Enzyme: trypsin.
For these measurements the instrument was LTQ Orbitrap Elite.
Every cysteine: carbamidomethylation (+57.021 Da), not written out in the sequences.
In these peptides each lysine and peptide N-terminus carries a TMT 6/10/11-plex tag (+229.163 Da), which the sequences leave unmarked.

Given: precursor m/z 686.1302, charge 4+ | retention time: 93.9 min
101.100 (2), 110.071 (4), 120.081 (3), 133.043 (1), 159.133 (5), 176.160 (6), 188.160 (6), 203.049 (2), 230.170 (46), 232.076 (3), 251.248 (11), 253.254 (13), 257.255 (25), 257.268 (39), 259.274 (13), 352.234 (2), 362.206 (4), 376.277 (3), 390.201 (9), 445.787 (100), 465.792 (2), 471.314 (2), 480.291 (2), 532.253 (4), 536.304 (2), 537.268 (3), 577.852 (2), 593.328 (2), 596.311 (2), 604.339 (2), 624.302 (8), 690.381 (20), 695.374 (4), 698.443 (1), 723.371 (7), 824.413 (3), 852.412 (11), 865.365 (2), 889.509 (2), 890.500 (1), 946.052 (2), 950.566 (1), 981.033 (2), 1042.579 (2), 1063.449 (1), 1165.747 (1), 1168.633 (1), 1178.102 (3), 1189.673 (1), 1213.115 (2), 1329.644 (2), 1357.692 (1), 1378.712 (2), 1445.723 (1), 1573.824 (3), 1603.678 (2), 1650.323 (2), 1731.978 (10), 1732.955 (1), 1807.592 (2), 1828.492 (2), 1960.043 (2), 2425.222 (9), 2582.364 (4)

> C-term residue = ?
K, that is, lysine.

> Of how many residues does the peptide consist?
It contains 15 residues.

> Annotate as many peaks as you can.
230.17 whole tag
690.38 y_4
852.41 b_5
390.20 b_1
624.30 b_3
723.37 b_4
695.37 a_4
362.21 a_1
537.27 b_2
376.28 y_1
120.08 F immonium
824.41 a_5
593.33 y_3
536.30 y_2
596.31 a_3
604.34 y_6 2+
133.04 C(cam) immonium

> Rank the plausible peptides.
CFSVEPVKECKPGCK
Match confidence: very high, 99%
Close rivals: -

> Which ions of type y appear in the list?
y1, y2, y3, y4 and y6.

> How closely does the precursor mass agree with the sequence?
The m/z should be 686.1294 in theory, so the error is +1.1 ppm.

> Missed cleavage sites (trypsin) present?
1: after K8.